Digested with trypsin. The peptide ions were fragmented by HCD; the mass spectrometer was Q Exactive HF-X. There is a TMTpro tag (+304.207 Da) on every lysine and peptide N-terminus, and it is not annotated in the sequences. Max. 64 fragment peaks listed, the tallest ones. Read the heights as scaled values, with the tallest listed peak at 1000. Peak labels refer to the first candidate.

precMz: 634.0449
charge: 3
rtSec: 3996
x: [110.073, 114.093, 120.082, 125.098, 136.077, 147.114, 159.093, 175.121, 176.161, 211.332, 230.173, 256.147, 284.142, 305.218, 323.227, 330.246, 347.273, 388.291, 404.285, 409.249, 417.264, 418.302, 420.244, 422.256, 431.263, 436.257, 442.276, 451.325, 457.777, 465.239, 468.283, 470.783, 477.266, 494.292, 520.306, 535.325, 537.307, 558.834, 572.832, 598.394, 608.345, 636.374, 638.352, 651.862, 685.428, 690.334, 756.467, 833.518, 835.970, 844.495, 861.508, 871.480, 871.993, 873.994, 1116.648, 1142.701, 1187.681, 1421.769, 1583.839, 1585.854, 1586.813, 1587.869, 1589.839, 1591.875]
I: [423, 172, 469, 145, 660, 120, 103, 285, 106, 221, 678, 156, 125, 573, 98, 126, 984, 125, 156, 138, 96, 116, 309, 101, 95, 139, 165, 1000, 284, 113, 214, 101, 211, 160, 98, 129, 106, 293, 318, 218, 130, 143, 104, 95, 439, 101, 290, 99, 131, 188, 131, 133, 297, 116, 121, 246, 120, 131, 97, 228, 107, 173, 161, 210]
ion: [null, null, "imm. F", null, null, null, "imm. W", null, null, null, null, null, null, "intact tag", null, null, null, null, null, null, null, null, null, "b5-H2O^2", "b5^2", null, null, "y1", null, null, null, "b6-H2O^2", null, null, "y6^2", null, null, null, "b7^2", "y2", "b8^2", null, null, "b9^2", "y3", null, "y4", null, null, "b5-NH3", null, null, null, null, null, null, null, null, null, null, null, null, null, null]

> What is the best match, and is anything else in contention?
REGITPWASFK
Match confidence: 98%
Not ruled out: none